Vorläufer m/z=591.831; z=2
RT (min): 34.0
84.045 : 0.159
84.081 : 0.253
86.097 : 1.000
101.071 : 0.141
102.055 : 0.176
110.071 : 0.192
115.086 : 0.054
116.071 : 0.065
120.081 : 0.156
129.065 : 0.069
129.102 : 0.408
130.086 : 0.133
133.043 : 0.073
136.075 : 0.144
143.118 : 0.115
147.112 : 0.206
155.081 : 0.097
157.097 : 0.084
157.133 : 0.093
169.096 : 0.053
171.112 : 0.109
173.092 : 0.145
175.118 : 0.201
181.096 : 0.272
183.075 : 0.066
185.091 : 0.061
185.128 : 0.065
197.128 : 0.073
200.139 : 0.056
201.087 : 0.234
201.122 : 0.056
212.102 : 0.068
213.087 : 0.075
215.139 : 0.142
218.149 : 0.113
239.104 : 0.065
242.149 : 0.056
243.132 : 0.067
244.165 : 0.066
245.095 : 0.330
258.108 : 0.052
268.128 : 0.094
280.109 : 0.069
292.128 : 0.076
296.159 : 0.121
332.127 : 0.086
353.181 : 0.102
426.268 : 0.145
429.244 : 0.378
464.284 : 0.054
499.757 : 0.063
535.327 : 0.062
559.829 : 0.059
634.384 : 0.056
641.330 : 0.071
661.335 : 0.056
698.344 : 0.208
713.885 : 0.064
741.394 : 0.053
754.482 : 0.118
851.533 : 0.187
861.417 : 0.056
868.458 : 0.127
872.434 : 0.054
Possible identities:
#1 M[+15.9949]PSPPVAVAVAK, probability 0.90
PTMs: oxidation on M1 | Calculated mass: 1181.6478 Da | Matched intensity: 30% | Cleavages seen: 5 of 11 | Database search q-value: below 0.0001 | Observed mass: 1181.647 Da | Order not shown by the fragments: M1-P2, P5-V10
Labelled peaks:
84.081 → imm(K-NH3)
129.102 → y1-H2O
130.086 → y1-NH3
147.112 → y1
181.096 → b2-CH4SO
200.139 → y2-H2O
201.122 → y2-NH3
218.149 → y2
245.095 → b2
268.128 → b3-CH4SO
332.127 → b3
426.268 → y9++
559.829 → precursor-CH4SO++
754.482 → y8
851.533 → y9

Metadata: Species: Phaeocystis antarctica. The proteins were cleaved with trypsin. Acquired on Q Exactive.